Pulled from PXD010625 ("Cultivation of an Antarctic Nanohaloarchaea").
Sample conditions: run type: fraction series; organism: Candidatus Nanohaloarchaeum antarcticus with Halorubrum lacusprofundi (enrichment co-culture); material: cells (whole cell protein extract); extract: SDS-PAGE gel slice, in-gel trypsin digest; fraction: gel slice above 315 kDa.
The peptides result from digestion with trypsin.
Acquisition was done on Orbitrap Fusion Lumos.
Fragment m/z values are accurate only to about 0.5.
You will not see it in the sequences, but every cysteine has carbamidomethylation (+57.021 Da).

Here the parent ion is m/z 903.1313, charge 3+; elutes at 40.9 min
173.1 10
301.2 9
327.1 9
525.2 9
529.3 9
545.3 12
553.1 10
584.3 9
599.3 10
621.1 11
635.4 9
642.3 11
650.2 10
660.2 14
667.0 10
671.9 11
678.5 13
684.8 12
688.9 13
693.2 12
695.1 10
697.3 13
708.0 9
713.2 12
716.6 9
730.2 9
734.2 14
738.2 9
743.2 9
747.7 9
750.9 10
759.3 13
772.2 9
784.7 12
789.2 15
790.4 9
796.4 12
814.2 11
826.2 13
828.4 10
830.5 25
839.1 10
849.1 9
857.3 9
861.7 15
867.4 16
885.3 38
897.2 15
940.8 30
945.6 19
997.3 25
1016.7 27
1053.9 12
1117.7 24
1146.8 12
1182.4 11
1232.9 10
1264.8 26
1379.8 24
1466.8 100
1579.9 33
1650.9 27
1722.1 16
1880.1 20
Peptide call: TAATADALISAAAISDFTADAVDEKIR, 0.99
Mods: none | Matched intensity: 53% | Backbone bonds with an ion: 16 of 26 | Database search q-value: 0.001 | Precursor neutral mass: 2706.372 Da | Order not shown by the fragments: T1-A2, A5-A7, S10-A11, A21-R27
Assignments:
y7: 830.5
y8: 945.6
y9: 1016.7
y10: 1117.7
y11: 1264.8
y12: 1379.8
y13: 1466.8
y13^2: 734.2
y14: 1579.9
y15: 1650.9
y15^2: 826.2
y16: 1722.1
y16^2: 861.7
y18: 1880.1
y18^2: 940.8
y19^2: 997.3
y20^2: 1053.9
y23^2: 1182.4
y24^2: 1232.9
b2: 173.1
b9: 828.4
b7-18: 584.3
y4 or y15-18^3: 545.3
y22^2 or b24^2: 1146.8